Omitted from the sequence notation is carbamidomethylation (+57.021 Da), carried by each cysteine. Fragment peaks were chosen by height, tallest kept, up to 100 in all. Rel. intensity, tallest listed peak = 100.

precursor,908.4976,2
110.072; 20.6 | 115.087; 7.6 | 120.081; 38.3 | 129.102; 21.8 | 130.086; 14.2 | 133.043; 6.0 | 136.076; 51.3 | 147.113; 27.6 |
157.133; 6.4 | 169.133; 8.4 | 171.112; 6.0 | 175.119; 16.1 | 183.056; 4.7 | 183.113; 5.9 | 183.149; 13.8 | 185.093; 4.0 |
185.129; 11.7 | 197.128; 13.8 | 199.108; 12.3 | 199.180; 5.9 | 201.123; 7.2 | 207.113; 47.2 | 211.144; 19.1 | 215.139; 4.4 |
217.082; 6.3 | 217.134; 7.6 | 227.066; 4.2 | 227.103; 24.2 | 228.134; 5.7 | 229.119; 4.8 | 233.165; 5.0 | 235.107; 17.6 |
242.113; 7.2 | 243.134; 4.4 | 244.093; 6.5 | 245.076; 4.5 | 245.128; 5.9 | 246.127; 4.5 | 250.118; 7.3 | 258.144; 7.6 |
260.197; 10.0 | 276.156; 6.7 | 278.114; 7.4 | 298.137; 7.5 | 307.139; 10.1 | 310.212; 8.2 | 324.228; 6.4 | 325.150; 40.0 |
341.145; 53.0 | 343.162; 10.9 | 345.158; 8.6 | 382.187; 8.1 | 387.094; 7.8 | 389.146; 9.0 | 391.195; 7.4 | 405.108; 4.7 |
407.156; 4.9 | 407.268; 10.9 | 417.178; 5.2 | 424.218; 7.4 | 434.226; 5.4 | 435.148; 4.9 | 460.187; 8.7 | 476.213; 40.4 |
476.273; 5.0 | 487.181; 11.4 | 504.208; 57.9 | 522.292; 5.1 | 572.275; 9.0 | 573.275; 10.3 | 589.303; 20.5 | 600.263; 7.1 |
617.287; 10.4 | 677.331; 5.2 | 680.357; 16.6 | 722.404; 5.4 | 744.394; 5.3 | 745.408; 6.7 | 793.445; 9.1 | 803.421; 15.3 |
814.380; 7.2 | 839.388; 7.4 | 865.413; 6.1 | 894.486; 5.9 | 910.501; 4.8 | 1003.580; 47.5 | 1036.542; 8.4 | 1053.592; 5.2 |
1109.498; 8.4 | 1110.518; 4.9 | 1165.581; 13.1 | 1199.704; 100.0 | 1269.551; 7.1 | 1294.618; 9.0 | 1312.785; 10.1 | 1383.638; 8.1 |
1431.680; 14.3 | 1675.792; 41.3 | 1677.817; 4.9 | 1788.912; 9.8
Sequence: PENYIPVPIIGFSEIK
Estimated probability: 0.99
Other candidates: -
Monoisotopic mass: 1814.9818 Da
Neutral mass: 1814.981 Da
Order not fixed by the main ion series: P1-E2, P6-V7, P8-I9, G11-F12, S13-E14
Fragment annotation:
120.081  immonium F
129.102  y1-H2O
130.086  y1-NH3
136.076  immonium Y
147.113  y1
199.108  a2
227.103  b2
260.197  y2
310.212  internal-IPV
324.228  internal-PII
341.145  b3
389.146  internal-ENY-H2O
391.195  internal-NYI
407.156  internal-ENY
407.268  internal-IPVP
476.213  a4
476.273  y4
487.181  b4-NH3
504.208  b4
600.263  b5-NH3
617.287  b5
680.357  y6
793.445  y7
1003.580  y9
1199.704  y11
1312.785  y12

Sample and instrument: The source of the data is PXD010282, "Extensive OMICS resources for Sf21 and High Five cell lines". Organisms in this study: Spodoptera frugiperda and Trichoplusia ni. The sample: strain: Sf21; material: cells; extract: tryptic peptides, high pH reversed-phase prefractionated; method: MaxQuant Andromeda peak list, HCD FTMS. Proteins were subjected to digestion with trypsin. The peak lists were processed by MaxQuant, which moves fragments of known charge to their 1+ m/z.